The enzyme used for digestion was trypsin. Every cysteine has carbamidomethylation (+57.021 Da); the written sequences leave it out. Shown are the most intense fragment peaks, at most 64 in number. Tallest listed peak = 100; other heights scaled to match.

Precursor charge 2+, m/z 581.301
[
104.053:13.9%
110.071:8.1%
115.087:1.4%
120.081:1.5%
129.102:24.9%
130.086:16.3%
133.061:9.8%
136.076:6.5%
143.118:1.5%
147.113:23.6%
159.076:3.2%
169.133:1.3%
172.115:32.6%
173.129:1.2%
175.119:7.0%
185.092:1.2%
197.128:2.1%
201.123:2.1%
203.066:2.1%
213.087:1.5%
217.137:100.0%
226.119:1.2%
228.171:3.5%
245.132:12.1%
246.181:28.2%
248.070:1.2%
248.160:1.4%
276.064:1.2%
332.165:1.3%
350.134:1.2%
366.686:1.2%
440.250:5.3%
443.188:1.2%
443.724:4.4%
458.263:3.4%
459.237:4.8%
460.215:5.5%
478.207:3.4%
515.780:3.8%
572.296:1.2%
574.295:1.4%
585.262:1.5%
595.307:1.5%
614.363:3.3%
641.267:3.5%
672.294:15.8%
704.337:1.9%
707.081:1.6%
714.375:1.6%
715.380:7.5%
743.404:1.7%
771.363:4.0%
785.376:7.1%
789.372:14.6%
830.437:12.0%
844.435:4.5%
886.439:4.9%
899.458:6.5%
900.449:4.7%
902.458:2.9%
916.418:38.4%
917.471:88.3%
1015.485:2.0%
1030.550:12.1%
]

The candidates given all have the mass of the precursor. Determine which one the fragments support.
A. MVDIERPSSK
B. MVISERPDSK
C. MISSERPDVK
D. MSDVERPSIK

Answer: C

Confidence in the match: firm, 99%
Annotation:
147.113  y1 +K
246.181  y2 +V
458.263  y4 +PD
614.363  y5 +R
743.404  y6 +E
830.437  y7 +S
917.471  y8 +S
459.237  y8(2+)
1030.550  y9 +I
515.780  y9(2+)
245.132  b2 +MI
332.165  b3 +S
704.337  b6 +SER
916.418  b8 +PD
1015.485  b9 +V
129.102  y1-H2O
130.086  y1-NH3
228.171  y2-H2O
440.250  y4-H2O
899.458  y8-H2O
900.449  y8-NH3
217.137  a2
572.296  prec-H2O(2+)
173.129  internal IS-CO
185.092  internal PD-CO
201.123  internal IS
213.087  internal PD
460.215  internal SSER
104.053  imm(M)